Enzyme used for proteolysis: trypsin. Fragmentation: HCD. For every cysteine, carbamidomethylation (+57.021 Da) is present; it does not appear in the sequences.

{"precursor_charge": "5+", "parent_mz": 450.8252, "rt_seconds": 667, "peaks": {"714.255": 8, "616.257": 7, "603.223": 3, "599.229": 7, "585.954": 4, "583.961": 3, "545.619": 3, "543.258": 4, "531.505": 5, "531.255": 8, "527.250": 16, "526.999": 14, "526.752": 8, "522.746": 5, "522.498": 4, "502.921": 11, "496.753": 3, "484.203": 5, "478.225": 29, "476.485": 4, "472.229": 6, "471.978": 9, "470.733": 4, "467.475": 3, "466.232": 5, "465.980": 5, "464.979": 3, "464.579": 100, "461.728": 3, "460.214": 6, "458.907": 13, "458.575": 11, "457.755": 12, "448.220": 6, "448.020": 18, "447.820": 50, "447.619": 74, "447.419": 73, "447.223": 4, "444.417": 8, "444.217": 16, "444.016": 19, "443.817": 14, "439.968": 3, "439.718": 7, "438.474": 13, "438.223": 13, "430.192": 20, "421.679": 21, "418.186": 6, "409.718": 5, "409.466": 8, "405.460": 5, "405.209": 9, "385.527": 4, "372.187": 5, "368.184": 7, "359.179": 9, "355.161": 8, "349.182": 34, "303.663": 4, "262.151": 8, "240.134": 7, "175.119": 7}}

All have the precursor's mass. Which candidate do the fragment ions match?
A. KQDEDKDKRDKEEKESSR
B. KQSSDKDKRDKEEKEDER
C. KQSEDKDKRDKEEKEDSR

Choose A, KQDEDKDKRDKEEKESSR.

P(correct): 0.99
Marked peaks: y1 = 175.12, b2-NH3 = 240.13, y2 = 262.15, y5^2+ = 303.66, y3 = 349.18, b3-NH3 = 355.16, y6-H2O^2+ = 359.18, y6^2+ = 368.18, b3 = 372.19, b7-NH3^2+ = 421.68, b7^2+ = 430.19, precursor-H2O^5+ = 447.22, precursor-NH3^5+ = 447.42, precursor-NH3^5+ isotope = 447.62, precursor-NH3^5+ 2nd isotope = 447.82, precursor-NH3^5+ 3rd isotope = 448.02, y4-H2O = 460.21, y11^3+ = 464.58, y4 = 478.23, b4-NH3 = 484.20, y8^2+ = 496.75, y12^3+ = 502.92, y13^3+ = 545.62, y14^3+ = 583.96, b5-NH3 = 599.23, b5 = 616.26